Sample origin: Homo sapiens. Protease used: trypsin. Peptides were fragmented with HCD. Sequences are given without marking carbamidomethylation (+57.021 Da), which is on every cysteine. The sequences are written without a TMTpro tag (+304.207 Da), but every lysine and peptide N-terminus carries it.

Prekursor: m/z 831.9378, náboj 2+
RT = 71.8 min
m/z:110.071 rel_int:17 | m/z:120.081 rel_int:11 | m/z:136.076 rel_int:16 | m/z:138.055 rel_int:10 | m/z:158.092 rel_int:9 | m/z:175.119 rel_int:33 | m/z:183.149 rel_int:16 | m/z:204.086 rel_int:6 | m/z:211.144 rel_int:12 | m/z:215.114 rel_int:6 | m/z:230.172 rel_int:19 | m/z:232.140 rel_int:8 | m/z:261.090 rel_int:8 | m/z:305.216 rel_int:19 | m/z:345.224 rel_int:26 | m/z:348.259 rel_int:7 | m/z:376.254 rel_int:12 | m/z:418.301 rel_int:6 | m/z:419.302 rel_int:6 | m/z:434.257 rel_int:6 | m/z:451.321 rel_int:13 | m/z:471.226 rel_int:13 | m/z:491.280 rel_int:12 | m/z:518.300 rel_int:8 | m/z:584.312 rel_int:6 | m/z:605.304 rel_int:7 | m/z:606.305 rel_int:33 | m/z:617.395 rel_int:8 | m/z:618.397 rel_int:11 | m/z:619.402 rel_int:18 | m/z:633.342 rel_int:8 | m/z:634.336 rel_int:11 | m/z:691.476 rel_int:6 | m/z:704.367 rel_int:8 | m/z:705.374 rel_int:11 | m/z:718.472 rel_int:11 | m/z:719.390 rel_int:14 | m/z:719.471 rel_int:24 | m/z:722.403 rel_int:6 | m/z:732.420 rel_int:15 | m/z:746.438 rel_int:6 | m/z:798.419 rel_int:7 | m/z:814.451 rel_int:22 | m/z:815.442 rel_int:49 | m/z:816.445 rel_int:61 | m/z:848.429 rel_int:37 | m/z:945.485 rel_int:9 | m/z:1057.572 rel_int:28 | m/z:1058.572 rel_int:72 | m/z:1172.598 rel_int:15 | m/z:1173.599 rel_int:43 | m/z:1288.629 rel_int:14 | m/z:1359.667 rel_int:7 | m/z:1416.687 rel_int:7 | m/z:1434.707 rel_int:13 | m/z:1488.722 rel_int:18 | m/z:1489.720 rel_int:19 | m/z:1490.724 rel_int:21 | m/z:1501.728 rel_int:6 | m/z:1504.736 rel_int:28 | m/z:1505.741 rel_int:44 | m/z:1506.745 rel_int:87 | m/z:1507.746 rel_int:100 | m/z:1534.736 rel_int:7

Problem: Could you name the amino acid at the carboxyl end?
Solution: Arginine, i.e. R.

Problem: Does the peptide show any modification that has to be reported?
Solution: No modification to report.

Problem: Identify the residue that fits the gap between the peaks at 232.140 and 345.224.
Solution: Difference 113.084, in line with leucine or isoleucine (L/I) (residue mass 113.084).

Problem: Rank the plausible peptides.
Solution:
#1 ADDLEPIMELGR - confident

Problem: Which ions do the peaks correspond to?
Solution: y1-NH3 158.092 | y1 175.119 | y2-NH3 215.114 | y2 232.140 | whole tag 305.216 | y3 345.224 | a1 348.259 | b1 376.254 | int. EPIM 471.226 | b2 491.280 | int. PIMEL 584.312 | y5 605.304 | b3 606.305 | b4 719.390 | y7-NH3 798.419 | y7 815.442 | b5 848.429 | b6 945.485 | y9 1057.572 | b7 1058.572 | y10 1172.598

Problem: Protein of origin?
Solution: Dual specificity mitogen-activated protein kinase kinase 6 (MAP2K6, P52564), residues 50 to 61.

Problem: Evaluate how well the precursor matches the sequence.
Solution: Using the theoretical m/z of 831.9382, one obtains an error of -0.5 ppm.

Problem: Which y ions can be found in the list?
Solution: y1, y2, y3, y5, y7, y9 and y10.